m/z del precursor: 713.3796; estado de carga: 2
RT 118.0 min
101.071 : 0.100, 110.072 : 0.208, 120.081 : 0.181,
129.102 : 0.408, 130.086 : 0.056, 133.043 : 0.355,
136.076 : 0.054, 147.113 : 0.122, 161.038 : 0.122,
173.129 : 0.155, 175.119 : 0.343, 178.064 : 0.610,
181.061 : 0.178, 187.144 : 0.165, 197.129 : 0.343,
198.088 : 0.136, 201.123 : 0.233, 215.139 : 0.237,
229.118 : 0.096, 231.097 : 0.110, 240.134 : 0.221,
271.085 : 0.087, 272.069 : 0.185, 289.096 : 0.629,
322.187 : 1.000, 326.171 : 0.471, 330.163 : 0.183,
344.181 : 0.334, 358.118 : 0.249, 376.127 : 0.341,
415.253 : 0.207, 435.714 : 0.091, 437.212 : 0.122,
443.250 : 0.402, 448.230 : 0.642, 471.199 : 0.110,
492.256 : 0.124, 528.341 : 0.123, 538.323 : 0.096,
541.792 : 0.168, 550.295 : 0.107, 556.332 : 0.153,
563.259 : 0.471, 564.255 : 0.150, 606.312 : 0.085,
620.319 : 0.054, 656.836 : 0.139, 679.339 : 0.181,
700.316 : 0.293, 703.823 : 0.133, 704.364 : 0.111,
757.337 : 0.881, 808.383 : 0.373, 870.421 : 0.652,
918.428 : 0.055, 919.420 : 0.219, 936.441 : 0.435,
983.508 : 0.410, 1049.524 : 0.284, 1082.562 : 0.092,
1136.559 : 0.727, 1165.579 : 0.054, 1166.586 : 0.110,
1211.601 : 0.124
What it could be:
- LTEVLLGHN(deam)SWR [very high]
Mods: deamidation on N9
Monoisotopic mass: 1424.7412 Da
Matched intensity: 46%
Backbone bonds with an ion: 10 of 11
Protein's organism: Homo sapiens
Residues the ladder does not order: S10-W11
Fragment annotation: 110.07 -> imm. H; 175.12 -> y1; 187.14 -> a2; 197.13 -> b2-18; 201.12 -> internal-EV-28; 215.14 -> b2; 229.12 -> internal-EV; 231.10 -> internal-TE; 326.17 -> b3-18; 344.18 -> b3; 415.25 -> a4; 435.71 -> y7(2+); 443.25 -> b4; 448.23 -> y3; 492.26 -> y8(2+); 528.34 -> a5; 538.32 -> b5-18; 541.79 -> y9(2+); 556.33 -> b5; 563.26 -> y4; 606.31 -> y10(2+); 656.84 -> y11(2+); 700.32 -> y5; 757.34 -> y6; 870.42 -> y7; 983.51 -> y8

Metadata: The material is from Homo sapiens. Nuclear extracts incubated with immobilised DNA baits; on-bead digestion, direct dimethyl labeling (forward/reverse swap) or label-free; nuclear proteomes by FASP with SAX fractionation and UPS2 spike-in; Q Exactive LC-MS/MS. The sample: material: peripheral blood mononuclear cell nuclear extract; treatment: none (nuclear proteome); extract: nuclear extract, FASP digest; method: label-free, SAX fractionation; fraction: SAX pH 5. Enzyme used for proteolysis: trypsin. Fragmentation = HCD.